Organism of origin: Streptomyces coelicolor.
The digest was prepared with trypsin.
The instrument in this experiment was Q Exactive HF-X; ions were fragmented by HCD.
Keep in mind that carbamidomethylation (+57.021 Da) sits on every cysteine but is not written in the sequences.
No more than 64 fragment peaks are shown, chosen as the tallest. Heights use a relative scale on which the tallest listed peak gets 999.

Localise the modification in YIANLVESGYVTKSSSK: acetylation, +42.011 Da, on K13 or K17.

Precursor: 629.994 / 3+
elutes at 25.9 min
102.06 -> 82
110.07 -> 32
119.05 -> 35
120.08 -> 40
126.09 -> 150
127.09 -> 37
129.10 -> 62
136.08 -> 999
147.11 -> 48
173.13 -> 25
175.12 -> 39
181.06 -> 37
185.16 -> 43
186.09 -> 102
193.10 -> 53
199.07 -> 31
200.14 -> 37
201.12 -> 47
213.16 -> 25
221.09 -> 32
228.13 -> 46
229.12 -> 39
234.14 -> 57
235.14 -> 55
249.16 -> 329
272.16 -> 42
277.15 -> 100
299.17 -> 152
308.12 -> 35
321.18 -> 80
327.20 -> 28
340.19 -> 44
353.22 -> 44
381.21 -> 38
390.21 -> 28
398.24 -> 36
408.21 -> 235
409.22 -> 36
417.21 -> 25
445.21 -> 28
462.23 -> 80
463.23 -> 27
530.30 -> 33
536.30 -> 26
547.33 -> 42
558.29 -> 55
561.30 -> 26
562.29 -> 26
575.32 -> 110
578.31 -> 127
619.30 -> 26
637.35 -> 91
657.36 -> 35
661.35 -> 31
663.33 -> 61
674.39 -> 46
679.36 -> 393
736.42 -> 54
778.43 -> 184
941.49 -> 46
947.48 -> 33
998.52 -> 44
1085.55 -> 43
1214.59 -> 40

Ion evidence (y2 at 234.14, y3 at 321.18 and y4 at 408.21) fits K13, not K17. Position of the modification: K13. Written out: YIANLVESGYVTK[Acetyl]SSSK.

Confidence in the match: almost certain
Fragment ions:
* 102.06 = Imm-E
* 126.09 = Imm-K(ac)-NH3
* 129.10 = y1-H2O
* 136.08 = Imm-Y
* 147.11 = y1
* 173.13 = VT-CO internal
* 185.16 = LV-CO internal
* 186.09 = AN internal
* 193.10 = GY-CO internal
* 200.14 = NL-CO internal
* 201.12 = VT internal
* 213.16 = LV internal
* 221.09 = GY internal
* 228.13 = NL internal
* 229.12 = VE internal
* 234.14 = y2
* 249.16 = a2
* 272.16 = TK[Acetyl] internal
* 277.15 = b2
* 299.17 = IAN internal
* 308.12 = SGY internal
* 321.18 = y3
* 327.20 = NLV internal
* 340.19 = y6^2+
* 398.24 = ANLV internal
* 408.21 = y4
* 445.21 = b4-NH3
* 462.23 = b4
* 547.33 = a5
* 558.29 = b5-NH3
* 575.32 = b5
* 578.31 = y5
* 657.36 = b6-NH3
* 661.35 = y6-H2O
* 674.39 = b6
* 679.36 = y6
* 778.43 = y7
* 941.49 = y8
* 947.48 = b9
* 998.52 = y9
* 1085.55 = y10
* 1214.59 = y11